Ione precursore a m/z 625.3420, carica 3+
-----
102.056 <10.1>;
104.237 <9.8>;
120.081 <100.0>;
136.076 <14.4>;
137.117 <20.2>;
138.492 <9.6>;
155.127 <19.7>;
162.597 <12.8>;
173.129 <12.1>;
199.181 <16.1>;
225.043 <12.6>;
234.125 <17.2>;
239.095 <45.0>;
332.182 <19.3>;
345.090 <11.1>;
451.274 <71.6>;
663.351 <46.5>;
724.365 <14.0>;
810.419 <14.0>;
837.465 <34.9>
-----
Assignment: DK[Label:13C(6)15N(2)]FPEVIINFPDPAQK[Label:13C(6)15N(2)] (0.90)
Modifications: a heavy SILAC label on K2 and a heavy SILAC label on K16
Mass error: +4.5 ppm
Intensity explained: 69%
Bonds covered: 6 of 15
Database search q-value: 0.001
Residues whose order the peaks leave open: D1-V6, I8-N9, P11-D12, P13-Q15
Fragment annotation:
| m/z | ion |
|---|---|
| 120.08 | F immonium |
| 451.27 | y4+ |
| 663.35 | y6+ |
| 837.47 | b7+ |
| 137.12 | y1-H2O+ |
| 155.13 | y1+ |
| 332.18 | y6++ |
| 810.42 | y7+ |
| 724.37 | b6+ |
| 102.06 | E immonium |

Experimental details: The sample: organism: Homo sapiens; hepatitis C virus; strain: Huh7.5; material: cell lysate streptavidin pull-down; extract: biotinylated proteins, streptavidin enrichment, in-gel trypsin digest. Proteins were subjected to digestion with trypsin. Precursors were fragmented using HCD; instrument: Q Exactive.